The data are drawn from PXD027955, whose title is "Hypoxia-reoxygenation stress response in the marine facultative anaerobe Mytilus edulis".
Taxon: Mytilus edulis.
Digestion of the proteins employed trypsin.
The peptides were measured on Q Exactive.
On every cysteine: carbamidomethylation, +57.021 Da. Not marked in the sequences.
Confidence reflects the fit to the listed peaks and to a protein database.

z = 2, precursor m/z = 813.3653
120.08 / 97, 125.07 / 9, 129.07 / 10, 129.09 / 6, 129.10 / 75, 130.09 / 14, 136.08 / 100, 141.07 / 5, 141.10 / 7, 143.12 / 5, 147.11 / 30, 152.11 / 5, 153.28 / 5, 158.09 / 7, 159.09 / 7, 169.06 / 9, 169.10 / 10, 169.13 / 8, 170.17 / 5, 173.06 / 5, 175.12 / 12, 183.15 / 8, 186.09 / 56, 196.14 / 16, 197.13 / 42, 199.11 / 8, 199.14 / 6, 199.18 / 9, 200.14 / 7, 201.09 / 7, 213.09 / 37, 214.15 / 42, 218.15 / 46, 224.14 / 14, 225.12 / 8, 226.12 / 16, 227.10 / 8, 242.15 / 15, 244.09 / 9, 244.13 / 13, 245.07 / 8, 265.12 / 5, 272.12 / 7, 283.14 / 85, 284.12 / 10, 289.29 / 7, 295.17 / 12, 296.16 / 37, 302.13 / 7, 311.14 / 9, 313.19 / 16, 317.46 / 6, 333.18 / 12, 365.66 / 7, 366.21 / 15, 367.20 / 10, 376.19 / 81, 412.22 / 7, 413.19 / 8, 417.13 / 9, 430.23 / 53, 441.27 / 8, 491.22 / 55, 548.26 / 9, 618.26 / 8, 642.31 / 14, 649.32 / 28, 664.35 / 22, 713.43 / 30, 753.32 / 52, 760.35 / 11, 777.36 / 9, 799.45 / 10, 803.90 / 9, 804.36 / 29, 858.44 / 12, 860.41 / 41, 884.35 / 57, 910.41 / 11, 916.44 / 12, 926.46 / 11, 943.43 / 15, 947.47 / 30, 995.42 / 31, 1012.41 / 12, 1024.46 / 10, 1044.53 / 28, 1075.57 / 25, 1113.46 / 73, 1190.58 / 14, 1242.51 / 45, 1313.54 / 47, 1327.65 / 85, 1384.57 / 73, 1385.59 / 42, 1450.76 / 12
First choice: QLAAETQMFDDGSGR - near certain
Mods: none; Precursor mass error: +0.6 ppm; Matched intensity: 38%; Bonds covered: 10 of 14; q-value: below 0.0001
Annotated peaks: y1 175.12; y4 376.19; y5 491.22; y7 753.32; y8 884.35; y9 1012.41; y10 1113.46; y11 1242.51; y12 1313.54; y13 1384.57; b2 242.15; b3 313.19; y1-NH3 158.09; b2-H2O 224.14; b2-NH3 225.12; b3-H2O 295.17; b3-NH3 296.16; b4-H2O 366.21; b4-NH3 367.20; a2 214.15; precursor-H2O^2+ 804.36; internal-AAE 272.12; internal-AET-H2O 284.12; internal-AET 302.13; immonium F 120.08